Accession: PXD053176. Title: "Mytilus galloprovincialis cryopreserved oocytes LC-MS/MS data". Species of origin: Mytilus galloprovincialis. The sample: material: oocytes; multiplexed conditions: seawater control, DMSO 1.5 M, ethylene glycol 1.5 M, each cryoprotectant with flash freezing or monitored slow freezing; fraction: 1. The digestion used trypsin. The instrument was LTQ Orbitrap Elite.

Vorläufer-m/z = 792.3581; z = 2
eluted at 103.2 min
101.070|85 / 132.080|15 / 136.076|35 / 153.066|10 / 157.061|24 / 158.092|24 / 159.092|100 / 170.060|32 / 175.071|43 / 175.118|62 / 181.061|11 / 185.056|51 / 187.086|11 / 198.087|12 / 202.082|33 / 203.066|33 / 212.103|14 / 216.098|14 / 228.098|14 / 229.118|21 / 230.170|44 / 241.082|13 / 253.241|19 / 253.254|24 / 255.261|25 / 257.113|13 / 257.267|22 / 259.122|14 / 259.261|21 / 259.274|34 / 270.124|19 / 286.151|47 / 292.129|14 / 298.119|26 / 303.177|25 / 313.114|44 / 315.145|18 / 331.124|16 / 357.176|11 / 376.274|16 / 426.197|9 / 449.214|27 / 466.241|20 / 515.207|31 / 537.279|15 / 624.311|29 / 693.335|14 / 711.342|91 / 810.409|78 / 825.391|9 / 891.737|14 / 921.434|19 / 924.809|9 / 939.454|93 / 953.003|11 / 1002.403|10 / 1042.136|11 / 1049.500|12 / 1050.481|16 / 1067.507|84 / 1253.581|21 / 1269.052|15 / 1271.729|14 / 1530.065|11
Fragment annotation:
175.118 → y1 +R
303.177 → y3 +GA
466.241 → y4 +Y
537.279 → y5 +A
624.311 → y6 +S
711.342 → y7 +S
810.409 → y8 +V
939.454 → y9 +E
1067.507 → y10 +Q
1253.581 → y11 +W
203.066 → b2 +DS
331.124 → b3 +Q
158.092 → y1-NH3
286.151 → y3-NH3
449.214 → y4-NH3
693.335 → y7-H2O
921.434 → y9-H2O
1049.500 → y10-H2O
1050.481 → y10-NH3
185.056 → b2-H2O
313.114 → b3-H2O
175.071 → a2
198.087 → internal-SQ-H2O
216.098 → internal-SQ
229.118 → internal-EV
292.129 → internal-AYG
315.145 → internal-QW
357.176 → internal-QEV
101.070 → immonium Q
136.076 → immonium Y
159.092 → immonium W
First choice: DSQWQEVSSAYGAR
Estimated confidence: very high, 99%
Modifications: none; Mass error: +0.3 ppm; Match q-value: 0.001; Taxon: Mytilus galloprovincialis; Measured neutral mass: 1582.702 Da; Order taken from the database: D1-S2, G12-A13